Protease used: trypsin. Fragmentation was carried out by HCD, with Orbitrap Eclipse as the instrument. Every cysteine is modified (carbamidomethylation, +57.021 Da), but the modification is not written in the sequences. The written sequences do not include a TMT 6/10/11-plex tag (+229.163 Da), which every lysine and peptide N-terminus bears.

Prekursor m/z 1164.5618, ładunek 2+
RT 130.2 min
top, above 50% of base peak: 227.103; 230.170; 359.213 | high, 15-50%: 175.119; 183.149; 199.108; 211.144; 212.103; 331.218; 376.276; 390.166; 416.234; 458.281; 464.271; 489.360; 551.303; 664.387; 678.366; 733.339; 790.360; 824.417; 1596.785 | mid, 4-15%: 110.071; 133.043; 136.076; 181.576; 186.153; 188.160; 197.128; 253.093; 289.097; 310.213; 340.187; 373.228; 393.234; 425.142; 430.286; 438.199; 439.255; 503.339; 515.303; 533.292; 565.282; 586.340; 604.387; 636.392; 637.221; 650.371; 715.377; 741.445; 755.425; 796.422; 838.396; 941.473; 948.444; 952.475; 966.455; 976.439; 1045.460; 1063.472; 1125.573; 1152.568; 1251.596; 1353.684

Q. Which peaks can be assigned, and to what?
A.
| m/z | ion |
|---|---|
| 175.119 | y(1) |
| 715.377 | y(5) |
| 941.473 | y(7) |
| 1152.568 | y(9) |
| 359.213 | b(1) |
| 458.281 | b(2) |
| 733.339 | b(4) |
| 790.360 | b(5) |
| 976.439 | b(6) |
| 1063.472 | b(7) |
| 1045.460 | b(7)-H2O |
| 331.218 | a(1) |
| 430.286 | a(2) |
| 948.444 | a(6) |
| 390.166 | int PEY |
| 438.199 | int PNPE |
| 133.043 | imm C(cam) |
| 136.076 | imm Y |
| 230.170 | intact tag |

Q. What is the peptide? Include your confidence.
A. EVCDGWSLPNPEYYTLR [confident]